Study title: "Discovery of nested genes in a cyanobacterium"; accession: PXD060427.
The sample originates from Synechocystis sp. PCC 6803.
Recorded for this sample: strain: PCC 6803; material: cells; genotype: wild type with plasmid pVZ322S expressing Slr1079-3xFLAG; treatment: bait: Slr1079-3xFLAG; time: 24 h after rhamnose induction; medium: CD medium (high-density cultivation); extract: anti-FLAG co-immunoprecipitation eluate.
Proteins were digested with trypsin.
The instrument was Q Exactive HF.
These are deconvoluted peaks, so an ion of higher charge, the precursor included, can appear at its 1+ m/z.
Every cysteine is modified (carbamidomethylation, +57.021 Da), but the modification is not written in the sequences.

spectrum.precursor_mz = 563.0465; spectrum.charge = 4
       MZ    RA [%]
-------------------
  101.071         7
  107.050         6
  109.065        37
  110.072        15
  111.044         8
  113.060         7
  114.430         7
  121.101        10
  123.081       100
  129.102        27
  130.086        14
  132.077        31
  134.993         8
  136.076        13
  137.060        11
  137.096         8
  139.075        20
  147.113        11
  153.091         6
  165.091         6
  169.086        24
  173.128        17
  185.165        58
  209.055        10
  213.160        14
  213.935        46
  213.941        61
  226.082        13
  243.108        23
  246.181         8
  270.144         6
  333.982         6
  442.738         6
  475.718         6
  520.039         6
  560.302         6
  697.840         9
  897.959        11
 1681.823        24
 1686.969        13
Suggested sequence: LVNQLSSLPDRNTHNGQEVK
Match probability: 90%
Modifications: none | Formula: C94H157N31O33 | Error: +0.4 ppm | Matched intensity: 28% | Source protein: GTP cyclohydrolase 1 (folE, Q55759) | Location: 18-37 | Observed mass: 2248.157 Da | Order taken from the database: L1-V2, N3-Q4, S6-L8, P9-N15, G16-E18
Ions assigned:
185.165,a2
129.102,y1-H2O
1681.823,y15
110.072,imm H
213.160,b2
130.086,y1-NH3
147.113,y1
897.959,y16²⁺
697.840,y12²⁺
246.181,y2
101.071,imm Q
560.302,y5